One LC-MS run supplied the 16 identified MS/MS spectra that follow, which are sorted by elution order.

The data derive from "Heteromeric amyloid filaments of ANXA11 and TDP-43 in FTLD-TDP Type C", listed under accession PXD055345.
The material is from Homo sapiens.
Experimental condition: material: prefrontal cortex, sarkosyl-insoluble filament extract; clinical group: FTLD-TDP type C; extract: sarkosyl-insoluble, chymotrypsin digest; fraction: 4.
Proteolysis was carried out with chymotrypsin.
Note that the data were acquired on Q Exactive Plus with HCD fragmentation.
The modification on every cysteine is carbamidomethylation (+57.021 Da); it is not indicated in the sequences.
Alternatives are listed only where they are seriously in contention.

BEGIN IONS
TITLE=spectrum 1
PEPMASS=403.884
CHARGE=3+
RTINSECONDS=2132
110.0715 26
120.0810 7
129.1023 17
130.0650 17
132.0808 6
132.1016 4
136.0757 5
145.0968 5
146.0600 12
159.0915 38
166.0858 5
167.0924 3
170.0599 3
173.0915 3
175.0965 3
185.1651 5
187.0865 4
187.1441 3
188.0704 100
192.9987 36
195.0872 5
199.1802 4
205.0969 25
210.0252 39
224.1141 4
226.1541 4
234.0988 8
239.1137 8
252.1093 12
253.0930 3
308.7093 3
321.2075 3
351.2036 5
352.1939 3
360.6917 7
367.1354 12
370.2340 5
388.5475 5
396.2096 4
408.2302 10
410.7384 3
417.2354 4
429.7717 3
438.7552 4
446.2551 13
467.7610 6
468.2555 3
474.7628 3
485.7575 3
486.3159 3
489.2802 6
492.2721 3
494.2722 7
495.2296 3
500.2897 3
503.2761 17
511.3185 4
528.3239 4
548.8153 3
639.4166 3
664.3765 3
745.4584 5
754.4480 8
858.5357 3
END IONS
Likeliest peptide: GGHDKPKITAW - 0.99
Mods: none
Calculated monoisotopic mass: 1208.6302 Da
Share of listed intensity explained: 33%
Bonds covered: 7 of 10
Peak labels: 205.0969 y1, 252.1093 b3, 367.1354 b4, 495.2296 b5, 360.6917 b7^2, 417.2354 b8^2, 467.7610 b9^2, 503.2761 b10^2, 187.0865 y1-18, 234.0988 b3-18, 239.1137 b5-18^2, 408.2302 b8-18^2, 494.2722 b10-18^2, 224.1141 a3, 110.0715 imm. H, 159.0915 imm. W

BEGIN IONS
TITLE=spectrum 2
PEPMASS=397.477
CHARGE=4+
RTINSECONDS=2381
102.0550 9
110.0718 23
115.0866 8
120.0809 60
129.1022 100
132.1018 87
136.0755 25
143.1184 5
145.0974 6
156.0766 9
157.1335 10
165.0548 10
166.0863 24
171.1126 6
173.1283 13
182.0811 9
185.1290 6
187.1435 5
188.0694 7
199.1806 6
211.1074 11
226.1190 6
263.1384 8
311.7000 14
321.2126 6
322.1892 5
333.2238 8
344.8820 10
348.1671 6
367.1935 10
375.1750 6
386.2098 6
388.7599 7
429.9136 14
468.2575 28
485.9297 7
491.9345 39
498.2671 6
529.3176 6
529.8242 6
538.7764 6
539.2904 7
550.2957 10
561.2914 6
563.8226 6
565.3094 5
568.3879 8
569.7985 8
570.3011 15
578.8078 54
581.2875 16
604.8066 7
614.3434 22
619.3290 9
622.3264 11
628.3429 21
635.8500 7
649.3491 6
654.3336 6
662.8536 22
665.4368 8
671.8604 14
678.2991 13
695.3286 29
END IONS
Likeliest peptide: KVERKEGNASGVSLL - 0.90
Mods: none
Calculated monoisotopic mass: 1585.8788 Da
Share of listed intensity explained: 30%
Bonds covered: 6 of 14
Peak labels: 132.1018 y1, 321.2126 b5^2, 550.2957 b10^2, 367.1935 b10^3, 578.8078 b11^2, 386.2098 b11^3, 628.3429 b12^2, 671.8604 b13^2, 485.9297 b14^3, 498.2671 b9-17^2, 569.7985 b11-18^2, 570.3011 b11-17^2, 619.3290 b12-18^2, 662.8536 b13-18^2, 102.0550 imm. E

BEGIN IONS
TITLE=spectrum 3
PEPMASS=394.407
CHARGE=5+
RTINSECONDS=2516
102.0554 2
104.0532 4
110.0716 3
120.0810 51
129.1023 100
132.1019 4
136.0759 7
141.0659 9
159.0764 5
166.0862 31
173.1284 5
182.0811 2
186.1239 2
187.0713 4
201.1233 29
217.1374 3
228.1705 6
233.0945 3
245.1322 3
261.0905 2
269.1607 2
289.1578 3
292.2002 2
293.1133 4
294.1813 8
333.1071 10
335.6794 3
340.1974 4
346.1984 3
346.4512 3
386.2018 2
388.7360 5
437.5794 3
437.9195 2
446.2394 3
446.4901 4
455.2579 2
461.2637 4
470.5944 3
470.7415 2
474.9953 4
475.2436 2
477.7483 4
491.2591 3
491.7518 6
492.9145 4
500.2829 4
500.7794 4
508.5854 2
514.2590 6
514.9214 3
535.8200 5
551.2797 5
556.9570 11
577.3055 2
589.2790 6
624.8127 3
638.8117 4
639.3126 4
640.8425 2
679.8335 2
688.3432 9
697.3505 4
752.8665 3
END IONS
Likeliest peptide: ADIKMENGKSKGCGVVKF - 0.90
Mods: only the fixed ones
Calculated monoisotopic mass: 1966.9969 Da
Share of listed intensity explained: 28%
Bonds covered: 7 of 17
Peak labels: 166.0862 y1, 294.1813 y2, 491.2591 y9^2, 640.8425 y12^2, 514.2590 y14^3, 556.9570 y15^3, 187.0713 b2, 159.0764 a2, 102.0554 imm. E, 104.0532 imm. M, 120.0810 imm. F

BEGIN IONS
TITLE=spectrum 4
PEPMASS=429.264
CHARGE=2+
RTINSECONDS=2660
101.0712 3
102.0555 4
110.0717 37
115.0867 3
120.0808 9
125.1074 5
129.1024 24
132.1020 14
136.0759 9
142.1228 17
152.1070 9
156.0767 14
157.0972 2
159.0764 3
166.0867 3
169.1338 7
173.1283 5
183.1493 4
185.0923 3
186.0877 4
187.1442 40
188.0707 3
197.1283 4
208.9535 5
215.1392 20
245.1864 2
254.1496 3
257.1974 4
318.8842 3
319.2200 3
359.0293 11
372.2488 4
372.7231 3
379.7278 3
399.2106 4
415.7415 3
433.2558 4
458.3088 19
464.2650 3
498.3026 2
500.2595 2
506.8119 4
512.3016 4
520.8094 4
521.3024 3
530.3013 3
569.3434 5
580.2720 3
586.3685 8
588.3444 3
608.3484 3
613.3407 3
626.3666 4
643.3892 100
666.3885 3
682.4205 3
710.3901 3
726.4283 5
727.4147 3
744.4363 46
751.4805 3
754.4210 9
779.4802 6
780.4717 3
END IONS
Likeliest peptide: LTGQGRLL - 0.99
Mods: none
Calculated monoisotopic mass: 856.5131 Da
Share of listed intensity explained: 53%
Bonds covered: 6 of 7
Peak labels: 132.1020 y1, 245.1864 y2, 458.3088 y4, 586.3685 y5, 643.3892 y6, 744.4363 y7, 372.7231 y7^2, 215.1392 b2, 613.3407 b6, 726.4283 b7, 569.3434 y5-17, 626.3666 y6-17, 727.4147 y7-17, 197.1283 b2-18, 254.1496 b3-18, 187.1442 a2, 159.0764 internal TG, 186.0877 internal GQ, 399.2106 internal GQGR, 101.0712 imm. Q

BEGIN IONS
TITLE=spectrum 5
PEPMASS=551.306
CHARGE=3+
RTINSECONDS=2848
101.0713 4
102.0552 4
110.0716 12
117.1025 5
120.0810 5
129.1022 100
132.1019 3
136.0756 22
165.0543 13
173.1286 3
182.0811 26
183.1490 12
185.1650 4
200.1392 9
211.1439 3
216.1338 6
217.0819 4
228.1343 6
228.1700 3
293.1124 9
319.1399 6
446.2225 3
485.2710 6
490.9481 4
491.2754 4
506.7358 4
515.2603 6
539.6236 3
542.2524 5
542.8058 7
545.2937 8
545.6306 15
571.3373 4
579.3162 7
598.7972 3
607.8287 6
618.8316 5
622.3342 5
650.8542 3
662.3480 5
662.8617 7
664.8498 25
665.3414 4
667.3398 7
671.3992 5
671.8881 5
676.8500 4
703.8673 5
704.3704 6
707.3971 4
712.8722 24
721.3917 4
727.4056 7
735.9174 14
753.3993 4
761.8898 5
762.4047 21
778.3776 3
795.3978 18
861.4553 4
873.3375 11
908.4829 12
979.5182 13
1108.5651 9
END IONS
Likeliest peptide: KVTSKEALQRISEY - 0.99
Mods: none
Calculated monoisotopic mass: 1650.8941 Da
Share of listed intensity explained: 44%
Bonds covered: 12 of 13
Peak labels: 182.0811 y1, 667.3398 y5, 795.3978 y6, 908.4829 y7, 979.5182 y8, 1108.5651 y9, 618.8316 y10^2, 662.3480 y11^2, 712.8722 y12^2, 762.4047 y13^2, 228.1700 b2, 571.3373 b10^2, 671.3992 b12^2, 735.9174 b13^2, 293.1124 y2-18, 778.3776 y6-17, 703.8673 y12-18^2, 753.3993 y13-18^2, 211.1439 b2-17, 545.6306 parent-17^3, 216.1338 internal SK, 217.0819 internal SE, 446.2225 internal TSKE, 101.0713 imm. Q, 102.0552 imm. E, 136.0756 imm. Y, 704.3704 y12-18^2+i

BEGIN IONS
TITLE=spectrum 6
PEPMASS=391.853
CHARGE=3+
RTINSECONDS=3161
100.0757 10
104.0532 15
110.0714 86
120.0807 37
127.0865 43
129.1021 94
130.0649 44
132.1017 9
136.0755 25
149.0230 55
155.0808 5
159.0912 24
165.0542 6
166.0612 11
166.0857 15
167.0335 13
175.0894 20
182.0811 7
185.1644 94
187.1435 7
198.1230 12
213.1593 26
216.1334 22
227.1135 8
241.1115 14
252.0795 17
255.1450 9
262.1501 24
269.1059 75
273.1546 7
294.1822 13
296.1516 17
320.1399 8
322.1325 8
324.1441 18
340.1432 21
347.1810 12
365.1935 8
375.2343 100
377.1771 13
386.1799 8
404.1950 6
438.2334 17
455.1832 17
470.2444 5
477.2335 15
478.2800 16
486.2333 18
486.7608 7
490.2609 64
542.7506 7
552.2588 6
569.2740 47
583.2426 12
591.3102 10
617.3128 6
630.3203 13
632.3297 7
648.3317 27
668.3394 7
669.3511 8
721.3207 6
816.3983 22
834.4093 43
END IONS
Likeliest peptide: AMHWGTDSRL - 0.99
Mods: none
Calculated monoisotopic mass: 1172.5397 Da
Share of listed intensity explained: 37%
Bonds covered: 7 of 9
Peak labels: 132.1017 y1, 375.2343 y3, 490.2609 y4, 591.3102 y5, 648.3317 y6, 834.4093 y7, 486.2333 y8^2, 340.1432 b3, 583.2426 b5, 630.3203 y6-18, 816.3983 y7-18, 477.2335 y8-18^2, 542.7506 y9-18^2, 322.1325 b3-18, 175.0894 a2, 386.1799 parent-17^3, 455.1832 internal MHW, 104.0532 imm. M, 110.0714 imm. H, 159.0912 imm. W

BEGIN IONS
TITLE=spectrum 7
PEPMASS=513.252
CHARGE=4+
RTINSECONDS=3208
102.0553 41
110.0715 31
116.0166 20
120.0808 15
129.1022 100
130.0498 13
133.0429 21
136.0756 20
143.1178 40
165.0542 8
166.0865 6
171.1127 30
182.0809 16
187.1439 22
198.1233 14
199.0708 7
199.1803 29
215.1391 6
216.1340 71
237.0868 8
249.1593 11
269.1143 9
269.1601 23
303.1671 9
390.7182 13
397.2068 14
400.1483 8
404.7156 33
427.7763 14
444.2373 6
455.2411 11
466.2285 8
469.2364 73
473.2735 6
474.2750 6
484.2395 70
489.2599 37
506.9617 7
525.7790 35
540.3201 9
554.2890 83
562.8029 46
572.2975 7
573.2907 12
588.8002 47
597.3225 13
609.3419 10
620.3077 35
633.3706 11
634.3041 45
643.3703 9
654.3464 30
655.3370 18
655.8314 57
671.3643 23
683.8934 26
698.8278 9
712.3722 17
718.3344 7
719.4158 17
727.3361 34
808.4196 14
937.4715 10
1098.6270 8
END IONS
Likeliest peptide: GRMVQVHELGCEGISKSY - 0.99
Mods: only the fixed ones
Calculated monoisotopic mass: 2048.9772 Da
Share of listed intensity explained: 45%
Bonds covered: 14 of 17
Peak labels: 182.0809 y1, 269.1143 y2, 397.2068 y3, 484.2395 y4, 597.3225 y5, 654.3464 y6, 444.2373 b4, 572.2975 b5, 671.3643 b6, 808.4196 b7, 404.7156 b7^2, 937.4715 b8, 469.2364 b8^2, 525.7790 b9^2, 554.2890 b10^2, 634.3041 b11^2, 698.8278 b12^2, 727.3361 b13^2, 466.2285 y4-18, 718.3344 b13-18^2, 643.3703 a6, 303.1671 internal SKS, 102.0553 imm. E, 110.0715 imm. H, 133.0429 imm. C(cam), 136.0756 imm. Y

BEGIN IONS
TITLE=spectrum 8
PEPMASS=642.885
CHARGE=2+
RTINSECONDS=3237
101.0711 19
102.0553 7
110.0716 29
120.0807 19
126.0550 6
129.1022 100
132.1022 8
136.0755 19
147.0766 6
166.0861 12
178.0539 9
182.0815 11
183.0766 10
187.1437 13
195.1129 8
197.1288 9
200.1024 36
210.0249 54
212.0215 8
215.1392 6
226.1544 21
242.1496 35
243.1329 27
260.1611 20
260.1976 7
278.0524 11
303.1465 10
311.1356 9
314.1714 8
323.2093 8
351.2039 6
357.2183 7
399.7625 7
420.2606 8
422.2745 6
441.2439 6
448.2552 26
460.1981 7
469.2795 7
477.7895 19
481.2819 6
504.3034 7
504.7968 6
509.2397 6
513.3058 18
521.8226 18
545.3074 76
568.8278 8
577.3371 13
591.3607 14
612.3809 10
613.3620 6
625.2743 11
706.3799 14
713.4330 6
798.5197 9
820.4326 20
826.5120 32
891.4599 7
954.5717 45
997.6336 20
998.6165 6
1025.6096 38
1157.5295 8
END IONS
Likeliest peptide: KRVVETIQAQL - 0.99
Mods: none
Calculated monoisotopic mass: 1283.7561 Da
Share of listed intensity explained: 34%
Bonds covered: 6 of 10
Peak labels: 132.1022 y1, 260.1611 y2, 612.3809 b5, 713.4330 b6, 357.2183 b6^2, 826.5120 b7, 954.5717 b8, 477.7895 b8^2, 1025.6096 b9, 513.3058 b9^2, 577.3371 b10^2, 242.1496 y2-18, 243.1329 y2-17, 314.1714 y3-17, 441.2439 y4-18, 469.2795 b8-17^2, 504.3034 b9-18^2, 504.7968 b9-17^2, 568.8278 b10-17^2, 798.5197 a7, 101.0711 imm. Q, 102.0553 imm. E

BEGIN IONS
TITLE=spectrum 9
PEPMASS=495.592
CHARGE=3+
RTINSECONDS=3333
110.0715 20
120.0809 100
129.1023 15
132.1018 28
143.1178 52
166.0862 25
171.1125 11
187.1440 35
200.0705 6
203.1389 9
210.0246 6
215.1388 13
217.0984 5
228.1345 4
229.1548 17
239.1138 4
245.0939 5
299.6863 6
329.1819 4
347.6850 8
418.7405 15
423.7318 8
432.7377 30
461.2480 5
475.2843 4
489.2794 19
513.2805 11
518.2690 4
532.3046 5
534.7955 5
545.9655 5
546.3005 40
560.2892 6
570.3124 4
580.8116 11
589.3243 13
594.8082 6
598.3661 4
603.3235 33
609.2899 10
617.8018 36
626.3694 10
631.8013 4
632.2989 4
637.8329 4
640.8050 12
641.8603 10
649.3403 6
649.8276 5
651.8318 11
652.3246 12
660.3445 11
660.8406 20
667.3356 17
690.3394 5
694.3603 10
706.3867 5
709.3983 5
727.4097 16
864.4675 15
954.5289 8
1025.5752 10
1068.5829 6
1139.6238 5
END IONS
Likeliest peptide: AVDRAITHLNNNF - 0.99
Mods: none
Calculated monoisotopic mass: 1483.7532 Da
Share of listed intensity explained: 55%
Bonds covered: 8 of 12
Peak labels: 166.0862 y1, 171.1125 b2, 513.2805 b5, 727.4097 b7, 864.4675 b8, 432.7377 b8^2, 489.2794 b9^2, 546.3005 b10^2, 603.3235 b11^2, 660.3445 b12^2, 709.3983 b7-18, 423.7318 b8-18^2, 594.8082 b11-17^2, 651.8318 b12-17^2, 143.1178 a2, 187.1440 internal IT-28, 215.1388 internal IT, 228.1345 internal LN, 239.1138 internal TH, 110.0715 imm. H, 120.0809 imm. F

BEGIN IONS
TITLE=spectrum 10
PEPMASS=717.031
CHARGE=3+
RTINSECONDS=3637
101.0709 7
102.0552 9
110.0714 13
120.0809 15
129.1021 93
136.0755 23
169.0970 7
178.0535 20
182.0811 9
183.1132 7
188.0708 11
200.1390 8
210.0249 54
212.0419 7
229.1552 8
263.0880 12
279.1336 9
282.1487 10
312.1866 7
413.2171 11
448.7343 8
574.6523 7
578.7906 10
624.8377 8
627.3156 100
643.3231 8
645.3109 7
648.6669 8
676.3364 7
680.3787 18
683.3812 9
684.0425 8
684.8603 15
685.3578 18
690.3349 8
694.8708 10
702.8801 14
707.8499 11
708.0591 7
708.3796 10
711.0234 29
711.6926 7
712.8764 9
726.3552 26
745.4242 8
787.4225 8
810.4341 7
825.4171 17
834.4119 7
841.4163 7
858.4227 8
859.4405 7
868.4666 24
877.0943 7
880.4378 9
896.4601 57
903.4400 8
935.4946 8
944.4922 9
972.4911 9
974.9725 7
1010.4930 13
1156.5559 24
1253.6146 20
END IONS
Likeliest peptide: DRPPPYVAPPSYEGPHRTL - 0.90
Mods: none
Calculated monoisotopic mass: 2148.0752 Da
Share of listed intensity explained: 43%
Bonds covered: 8 of 18
Peak labels: 312.1866 y5^2, 680.3787 y6, 972.4911 y8, 1156.5559 y10, 578.7906 y10^2, 1253.6146 y11, 627.3156 y11^2, 282.1487 b5^2, 726.3552 b6, 825.4171 b7, 413.2171 b7^2, 896.4601 b8, 448.7343 b8^2, 868.4666 a8, 711.0234 parent-18^3, 102.0552 imm. E, 110.0714 imm. H, 136.0755 imm. Y

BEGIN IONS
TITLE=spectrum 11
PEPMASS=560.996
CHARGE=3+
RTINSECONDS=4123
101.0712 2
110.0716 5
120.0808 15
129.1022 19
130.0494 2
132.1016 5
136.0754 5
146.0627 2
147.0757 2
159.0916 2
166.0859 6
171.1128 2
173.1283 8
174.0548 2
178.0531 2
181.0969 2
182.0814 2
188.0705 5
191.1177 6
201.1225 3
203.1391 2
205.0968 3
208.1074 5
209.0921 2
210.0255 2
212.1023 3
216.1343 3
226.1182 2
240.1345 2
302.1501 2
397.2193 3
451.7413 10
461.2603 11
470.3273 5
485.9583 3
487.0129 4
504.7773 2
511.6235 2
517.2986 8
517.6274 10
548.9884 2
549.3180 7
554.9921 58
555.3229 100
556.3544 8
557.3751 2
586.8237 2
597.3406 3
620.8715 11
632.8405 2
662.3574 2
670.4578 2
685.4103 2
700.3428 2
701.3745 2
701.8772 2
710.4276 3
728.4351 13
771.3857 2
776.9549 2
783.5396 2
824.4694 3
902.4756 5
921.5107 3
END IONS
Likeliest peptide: QPSKEGDRLIGRVIL - 0.99
Mods: none
Calculated monoisotopic mass: 1679.9683 Da
Share of listed intensity explained: 54%
Bonds covered: 9 of 14
Peak labels: 132.1016 y1, 557.3751 y5, 670.4578 y6, 783.5396 y7, 470.3273 y8^2, 556.3544 y10^2, 620.8715 y11^2, 728.4351 y13^2, 485.9583 y13^3, 776.9549 y14^2, 226.1182 b2, 208.1074 b2-18, 209.0921 b2-17, 101.0712 a1, 554.9921 parent-18^3, 555.3229 parent-17^3, 171.1128 internal IG, 216.1343 internal SK

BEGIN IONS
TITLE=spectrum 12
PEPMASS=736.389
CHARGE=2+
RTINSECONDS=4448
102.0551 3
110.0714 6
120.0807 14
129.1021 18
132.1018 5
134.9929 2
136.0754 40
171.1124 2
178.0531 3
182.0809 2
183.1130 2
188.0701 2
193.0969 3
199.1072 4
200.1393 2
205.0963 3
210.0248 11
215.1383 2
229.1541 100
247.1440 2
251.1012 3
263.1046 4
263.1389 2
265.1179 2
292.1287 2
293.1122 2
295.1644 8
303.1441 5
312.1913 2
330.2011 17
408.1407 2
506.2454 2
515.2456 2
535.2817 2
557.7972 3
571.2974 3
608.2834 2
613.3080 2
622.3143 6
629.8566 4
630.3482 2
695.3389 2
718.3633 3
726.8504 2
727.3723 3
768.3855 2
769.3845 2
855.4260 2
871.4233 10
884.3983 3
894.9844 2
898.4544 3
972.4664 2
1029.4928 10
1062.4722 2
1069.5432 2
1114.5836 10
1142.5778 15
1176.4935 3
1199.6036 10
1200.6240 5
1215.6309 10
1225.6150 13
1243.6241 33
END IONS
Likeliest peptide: SSPARSLGDTGITPL - 0.90
Mods: none
Calculated monoisotopic mass: 1470.7678 Da
Share of listed intensity explained: 55%
Bonds covered: 6 of 14
Peak labels: 132.1018 y1, 229.1541 y2, 330.2011 y3, 871.4233 b9, 972.4664 b10, 1029.4928 b11, 515.2456 b11^2, 1142.5778 b12, 1243.6241 b13, 622.3143 b13^2, 312.1913 y3-18, 506.2454 b11-18^2, 1225.6150 b13-18, 613.3080 b13-18^2, 1114.5836 a12, 1215.6309 a13, 171.1124 internal LG, 199.1072 internal TP, 215.1383 internal IT

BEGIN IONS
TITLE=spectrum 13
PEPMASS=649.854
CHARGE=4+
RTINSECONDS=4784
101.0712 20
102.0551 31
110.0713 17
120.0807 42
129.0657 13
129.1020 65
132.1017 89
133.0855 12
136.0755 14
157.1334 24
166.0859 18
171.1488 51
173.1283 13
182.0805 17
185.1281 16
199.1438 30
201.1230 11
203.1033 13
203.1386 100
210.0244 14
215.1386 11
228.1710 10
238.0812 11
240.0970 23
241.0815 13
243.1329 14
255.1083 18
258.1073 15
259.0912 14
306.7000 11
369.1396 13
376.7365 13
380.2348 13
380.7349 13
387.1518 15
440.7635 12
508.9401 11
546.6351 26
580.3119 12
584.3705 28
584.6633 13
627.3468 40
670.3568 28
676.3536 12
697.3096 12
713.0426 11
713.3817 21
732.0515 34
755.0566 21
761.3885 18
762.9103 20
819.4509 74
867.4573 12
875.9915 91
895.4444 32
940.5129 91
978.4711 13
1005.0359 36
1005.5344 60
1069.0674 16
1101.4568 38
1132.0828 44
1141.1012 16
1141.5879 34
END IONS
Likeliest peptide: VKKLDPAQSASRENLLEEQGSIAL - 0.98
Mods: none
Calculated monoisotopic mass: 2595.3868 Da
Share of listed intensity explained: 64%
Bonds covered: 14 of 23
Peak labels: 132.1017 y1, 203.1386 y2, 228.1710 b2, 584.3705 b5, 376.7365 b7^2, 440.7635 b8^2, 762.9103 b14^2, 508.9401 b14^3, 819.4509 b15^2, 546.6351 b15^3, 875.9915 b16^2, 940.5129 b17^2, 627.3468 b17^3, 1005.0359 b18^2, 670.3568 b18^3, 1069.0674 b19^2, 713.0426 b19^3, 732.0515 b20^3, 1141.1012 b21^2, 185.1281 y2-18, 1132.0828 b21-18^2, 173.1283 internal SI-28, 201.1230 internal SI, 215.1386 internal LE-28, 240.0970 internal EQ-18, 241.0815 internal EE-18, 243.1329 internal LE, 258.1073 internal EQ, 259.0912 internal EE, 369.1396 internal EEQ-18, 387.1518 internal EEQ, 101.0712 imm. Q, 102.0551 imm. E, 713.3817 b19^3+i, 1005.5344 b18^2+i

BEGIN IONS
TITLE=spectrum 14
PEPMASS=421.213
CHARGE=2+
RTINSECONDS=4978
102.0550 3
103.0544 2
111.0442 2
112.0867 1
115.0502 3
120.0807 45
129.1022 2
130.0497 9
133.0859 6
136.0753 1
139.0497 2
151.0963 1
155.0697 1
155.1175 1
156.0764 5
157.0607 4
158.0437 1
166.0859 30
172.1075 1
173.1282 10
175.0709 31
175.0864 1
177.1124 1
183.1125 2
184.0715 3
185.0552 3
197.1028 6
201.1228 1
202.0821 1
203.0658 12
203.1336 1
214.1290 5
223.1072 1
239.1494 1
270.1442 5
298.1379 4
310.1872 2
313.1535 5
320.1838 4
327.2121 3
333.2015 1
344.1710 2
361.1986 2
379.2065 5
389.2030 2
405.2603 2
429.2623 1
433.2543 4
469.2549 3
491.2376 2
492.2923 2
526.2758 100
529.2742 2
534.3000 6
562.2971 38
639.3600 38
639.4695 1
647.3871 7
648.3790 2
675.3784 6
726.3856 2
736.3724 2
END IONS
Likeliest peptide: DSIGRFF - 0.99
Mods: none
Calculated monoisotopic mass: 840.4130 Da
Share of listed intensity explained: 66%
Bonds covered: 6 of 6
Peak labels: 166.0859 y1, 313.1535 y2, 469.2549 y3, 526.2758 y4, 639.3600 y5, 320.1838 y5^2, 726.3856 y6, 203.0658 b2, 529.2742 b5, 185.0552 b2-18, 298.1379 b3-18, 175.0709 a2, 173.1282 internal SI-28, 183.1125 internal SI-18, 201.1228 internal SI, 214.1290 internal GR, 327.2121 internal IGR, 361.1986 internal GRF, 112.0867 imm. R-17, 120.0807 imm. F

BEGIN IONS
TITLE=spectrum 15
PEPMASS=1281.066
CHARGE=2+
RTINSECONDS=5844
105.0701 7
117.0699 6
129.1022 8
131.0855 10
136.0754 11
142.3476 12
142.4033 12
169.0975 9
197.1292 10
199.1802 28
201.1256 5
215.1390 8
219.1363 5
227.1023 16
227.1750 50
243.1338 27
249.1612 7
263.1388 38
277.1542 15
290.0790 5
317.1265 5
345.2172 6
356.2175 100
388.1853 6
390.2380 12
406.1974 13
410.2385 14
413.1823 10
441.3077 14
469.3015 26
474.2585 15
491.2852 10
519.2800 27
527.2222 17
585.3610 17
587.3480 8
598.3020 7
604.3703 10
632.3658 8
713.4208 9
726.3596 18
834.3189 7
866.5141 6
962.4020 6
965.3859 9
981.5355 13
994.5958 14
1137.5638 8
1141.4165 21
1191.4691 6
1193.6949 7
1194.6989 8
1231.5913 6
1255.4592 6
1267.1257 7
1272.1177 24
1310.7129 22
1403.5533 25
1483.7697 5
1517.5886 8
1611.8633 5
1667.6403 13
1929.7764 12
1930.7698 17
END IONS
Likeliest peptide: LLEIYPEWNPDNDTGHTMGDPF - 0.90
Mods: none
Calculated monoisotopic mass: 2560.1217 Da
Share of listed intensity explained: 49%
Bonds covered: 9 of 21
Peak labels: 263.1388 y2, 962.4020 y9, 1191.4691 y11, 1403.5533 y13, 1517.5886 y14, 1929.7764 y17, 965.3859 y17^2, 227.1750 b2, 356.2175 b3, 469.3015 b4, 632.3658 b5, 199.1802 a2, 441.3077 a4, 604.3703 a5, 388.1853 internal EIY-18, 406.1974 internal EIY, 413.1823 internal PEW, 519.2800 internal LEIY, 527.2222 internal PEWN, 136.0754 imm. Y, 1930.7698 y17+i

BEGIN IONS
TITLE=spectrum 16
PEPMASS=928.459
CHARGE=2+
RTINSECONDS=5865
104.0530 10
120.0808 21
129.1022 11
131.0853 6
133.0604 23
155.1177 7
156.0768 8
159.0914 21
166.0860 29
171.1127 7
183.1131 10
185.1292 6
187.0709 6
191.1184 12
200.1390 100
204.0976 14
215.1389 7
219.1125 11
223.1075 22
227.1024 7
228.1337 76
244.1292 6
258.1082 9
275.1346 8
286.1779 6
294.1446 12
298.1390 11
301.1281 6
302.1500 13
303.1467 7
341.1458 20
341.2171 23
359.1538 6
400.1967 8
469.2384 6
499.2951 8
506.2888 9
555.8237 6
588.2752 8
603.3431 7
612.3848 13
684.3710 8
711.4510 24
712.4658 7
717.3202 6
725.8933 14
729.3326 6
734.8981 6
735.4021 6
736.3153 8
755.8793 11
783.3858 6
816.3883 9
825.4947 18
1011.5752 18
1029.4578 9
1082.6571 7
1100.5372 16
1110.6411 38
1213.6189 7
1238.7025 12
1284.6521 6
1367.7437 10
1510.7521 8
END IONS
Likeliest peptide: NILGTNTIMDKMMVAGF - 0.99
Mods: none
Calculated monoisotopic mass: 1854.9042 Da
Share of listed intensity explained: 36%
Bonds covered: 7 of 16
Peak labels: 166.0860 y1, 223.1075 y2, 294.1446 y3, 783.3858 y7, 1029.4578 y9, 228.1337 b2, 341.2171 b3, 200.1390 a2, 104.0530 imm. M, 120.0808 imm. F